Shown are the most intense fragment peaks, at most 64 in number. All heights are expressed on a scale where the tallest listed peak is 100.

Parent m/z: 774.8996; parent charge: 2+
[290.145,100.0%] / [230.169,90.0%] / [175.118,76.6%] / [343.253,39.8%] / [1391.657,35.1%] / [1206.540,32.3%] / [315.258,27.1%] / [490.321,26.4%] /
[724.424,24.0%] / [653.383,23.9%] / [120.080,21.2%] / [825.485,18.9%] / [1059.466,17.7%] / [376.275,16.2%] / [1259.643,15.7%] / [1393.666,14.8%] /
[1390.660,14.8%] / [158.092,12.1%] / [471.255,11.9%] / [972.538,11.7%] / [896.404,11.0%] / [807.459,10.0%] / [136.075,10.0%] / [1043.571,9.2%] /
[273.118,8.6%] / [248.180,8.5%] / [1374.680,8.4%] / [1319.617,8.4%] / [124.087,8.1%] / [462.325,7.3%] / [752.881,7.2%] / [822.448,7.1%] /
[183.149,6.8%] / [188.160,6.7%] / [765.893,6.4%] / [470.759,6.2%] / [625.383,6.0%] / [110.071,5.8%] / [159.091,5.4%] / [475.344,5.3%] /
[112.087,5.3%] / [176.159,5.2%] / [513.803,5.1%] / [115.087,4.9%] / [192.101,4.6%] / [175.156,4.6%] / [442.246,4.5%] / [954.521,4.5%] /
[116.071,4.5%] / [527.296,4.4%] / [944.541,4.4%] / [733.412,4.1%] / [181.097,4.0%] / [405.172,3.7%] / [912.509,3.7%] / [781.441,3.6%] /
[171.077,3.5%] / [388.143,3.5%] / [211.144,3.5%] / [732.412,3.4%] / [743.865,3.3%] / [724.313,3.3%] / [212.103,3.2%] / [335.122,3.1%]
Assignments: y(1) = 175.12, y(2) = 290.15, y(3) = 405.17, y(6) = 724.31, y(8) = 896.40, y(9) = 1059.47, y(10) = 1206.54, b(1) = 343.25, b(2) = 490.32, b(3) = 653.38, b(4) = 724.42, b(6) = 972.54, b(7) = 1043.57, b(9) = 1259.64, b(10) = 1374.68, y(1)-NH3 = 158.09, y(2)-NH3 = 273.12, y(3)-NH3 = 388.14, b(5)-H2O = 807.46, b(6)-H2O = 954.52, a(1) = 315.26, a(2) = 462.33, a(3) = 625.38, a(6) = 944.54, parent-H2O++ = 765.89, imm R-NH3 = 112.09, imm F = 120.08, imm Y = 136.08, whole tag = 230.17
Suggested sequence: (+229.16)-LFYATFATDDR
Conf.: 0.99
Intensity explained: 70%; Bonds covered: 10 of 10; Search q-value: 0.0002; From protein: Enoyl-CoA hydratase, mitochondrial (ECHS1, A0A8V0ZRA3); Species: Gallus gallus; Observed mass: 1547.785 Da; Residues whose order the peaks leave open: none

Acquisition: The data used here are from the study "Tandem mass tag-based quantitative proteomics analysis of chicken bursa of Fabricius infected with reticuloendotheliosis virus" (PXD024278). The biological source of the sample is Gallus gallus. Sample details: strain: specific-pathogen-free chicken; material: bursa of Fabricius; fraction: 5. The proteins were cleaved with trypsin. Spectra were recorded on Q Exactive Plus using HCD fragmentation.